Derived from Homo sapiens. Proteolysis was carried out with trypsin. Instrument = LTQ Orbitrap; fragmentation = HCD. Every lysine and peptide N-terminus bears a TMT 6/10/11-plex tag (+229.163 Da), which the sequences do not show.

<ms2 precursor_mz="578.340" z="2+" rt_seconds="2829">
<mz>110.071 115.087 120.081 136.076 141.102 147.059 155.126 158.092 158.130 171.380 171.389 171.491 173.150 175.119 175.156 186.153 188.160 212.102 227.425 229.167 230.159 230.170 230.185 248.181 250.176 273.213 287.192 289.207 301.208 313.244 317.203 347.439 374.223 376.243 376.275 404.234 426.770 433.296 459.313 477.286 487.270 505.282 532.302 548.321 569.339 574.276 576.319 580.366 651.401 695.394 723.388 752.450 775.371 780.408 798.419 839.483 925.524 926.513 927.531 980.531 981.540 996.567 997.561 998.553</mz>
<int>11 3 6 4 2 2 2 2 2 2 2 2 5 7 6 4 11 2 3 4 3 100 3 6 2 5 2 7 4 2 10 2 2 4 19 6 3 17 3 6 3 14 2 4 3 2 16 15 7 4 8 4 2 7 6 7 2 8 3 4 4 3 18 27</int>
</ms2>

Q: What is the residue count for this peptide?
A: Its length is 7 residues.

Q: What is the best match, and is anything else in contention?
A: SSTAFGK [probable]

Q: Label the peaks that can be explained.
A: y1 +K 376.28; y2 +G 433.30; y3 +F 580.37; y4 +A 651.40; y5 +T 752.45; y6 +S 839.48; b1 +S 317.20; b2 +S 404.23; b3 +T 505.28; b4 +A 576.32; b5 +F 723.39; b6 +G 780.41; b3-H2O 487.27; a1 289.21; a2 376.24; a3 477.29; a4 548.32; a5 695.39; precursor-H2O^2 569.34; Imm-F 120.08; whole tag 230.17

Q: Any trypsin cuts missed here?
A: Zero.

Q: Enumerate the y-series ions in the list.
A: y1, y2, y3, y4, y5 and y6.